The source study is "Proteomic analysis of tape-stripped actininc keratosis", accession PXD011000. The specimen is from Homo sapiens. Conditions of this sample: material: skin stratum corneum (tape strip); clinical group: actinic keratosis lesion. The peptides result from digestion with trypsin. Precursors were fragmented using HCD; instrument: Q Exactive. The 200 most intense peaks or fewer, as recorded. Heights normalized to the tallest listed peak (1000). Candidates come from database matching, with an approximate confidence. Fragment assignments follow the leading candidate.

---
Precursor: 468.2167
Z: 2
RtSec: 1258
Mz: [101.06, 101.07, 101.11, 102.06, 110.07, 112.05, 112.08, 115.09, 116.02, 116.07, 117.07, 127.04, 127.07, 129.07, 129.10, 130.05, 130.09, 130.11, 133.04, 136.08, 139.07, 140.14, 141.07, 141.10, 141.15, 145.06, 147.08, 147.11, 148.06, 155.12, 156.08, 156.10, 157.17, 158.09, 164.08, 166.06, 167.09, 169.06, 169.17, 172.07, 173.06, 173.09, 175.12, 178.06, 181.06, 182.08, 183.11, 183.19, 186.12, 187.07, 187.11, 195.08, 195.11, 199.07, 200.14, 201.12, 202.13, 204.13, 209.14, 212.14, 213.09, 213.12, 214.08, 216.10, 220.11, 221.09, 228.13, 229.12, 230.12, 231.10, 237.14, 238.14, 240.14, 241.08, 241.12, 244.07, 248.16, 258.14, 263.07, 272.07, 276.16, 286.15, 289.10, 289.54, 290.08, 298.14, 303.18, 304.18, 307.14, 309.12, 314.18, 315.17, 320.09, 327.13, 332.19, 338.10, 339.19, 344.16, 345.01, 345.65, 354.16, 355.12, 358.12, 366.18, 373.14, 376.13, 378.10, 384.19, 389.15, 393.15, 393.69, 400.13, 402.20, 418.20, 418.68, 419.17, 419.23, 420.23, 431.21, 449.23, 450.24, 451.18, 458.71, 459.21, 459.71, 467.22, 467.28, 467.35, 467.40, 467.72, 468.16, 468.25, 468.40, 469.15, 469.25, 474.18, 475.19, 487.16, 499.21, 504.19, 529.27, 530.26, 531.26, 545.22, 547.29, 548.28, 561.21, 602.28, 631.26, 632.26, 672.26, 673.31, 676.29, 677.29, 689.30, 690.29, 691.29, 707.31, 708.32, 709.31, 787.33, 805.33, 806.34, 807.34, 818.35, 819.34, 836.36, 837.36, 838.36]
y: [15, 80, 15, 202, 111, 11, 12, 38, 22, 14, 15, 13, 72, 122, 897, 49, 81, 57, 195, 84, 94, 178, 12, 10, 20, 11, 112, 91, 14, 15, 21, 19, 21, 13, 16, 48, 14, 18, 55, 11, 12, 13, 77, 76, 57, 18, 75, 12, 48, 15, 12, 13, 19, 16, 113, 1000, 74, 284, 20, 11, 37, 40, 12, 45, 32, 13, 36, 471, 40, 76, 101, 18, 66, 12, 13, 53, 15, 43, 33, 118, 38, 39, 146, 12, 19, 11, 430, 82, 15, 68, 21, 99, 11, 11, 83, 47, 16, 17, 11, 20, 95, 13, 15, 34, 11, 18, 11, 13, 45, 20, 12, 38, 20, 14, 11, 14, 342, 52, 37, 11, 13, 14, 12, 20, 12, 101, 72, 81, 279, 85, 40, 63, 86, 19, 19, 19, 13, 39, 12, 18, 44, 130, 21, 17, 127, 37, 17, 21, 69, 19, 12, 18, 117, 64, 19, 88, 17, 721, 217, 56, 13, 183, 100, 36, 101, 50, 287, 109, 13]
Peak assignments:
- 101.07: imm Q
- 101.11: imm K
- 102.06: imm E
- 129.10: y1-H2O
- 130.09: y1-NH3
- 130.11: y1-H2O M+1
- 133.04: imm C(cam)
- 147.11: y1
- 186.12: y2-H2O
- 187.11: y2-NH3
- 201.12: a2
- 202.13: a2 M+1
- 204.13: y2
- 216.10: int(QS)
- 229.12: b2
- 272.07: int(EC[Carbamidomethyl]-H2O)
- 289.10: int(C[Carbamidomethyl]Q)
- 290.08: int(EC[Carbamidomethyl])
- 314.18: y3-H2O
- 315.17: y3-NH3
- 332.19: y3
- 344.16: int(QSQ)
- 345.65: y6-NH3++
- 354.16: y6++
- 358.12: int(C[Carbamidomethyl]QS-H2O)
- 376.13: int(C[Carbamidomethyl]QS)
- 389.15: b3
- 402.20: y4-NH3
- 418.68: y7++
- 419.23: y4
- 420.23: y4 M+1
- 459.21: precursor-H2O++
- 459.71: precursor-H2O++ M+1
- 504.19: int(C[Carbamidomethyl]QSQ)
- 529.27: y5-H2O
- 530.26: y5-NH3
- 547.29: y5
- 689.30: y6-H2O
- 690.29: y6-NH3
- 691.29: y6-NH3 M+1
- 707.31: y6
- 708.32: y6 M+1
- 709.31: y6 M+2
- 818.35: y7-H2O
- 819.34: y7-NH3
- 836.36: y7
- 837.36: y7 M+1
- 838.36: y7 M+2
Possible identities: {"VEC[Carbamidomethyl]QSQGK": 0.99}
Modifications: carbamidomethylation on C3
Matched intensity: 56%
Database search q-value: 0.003
Protein's organism: Homo sapiens
Measured neutral mass: 934.419 Da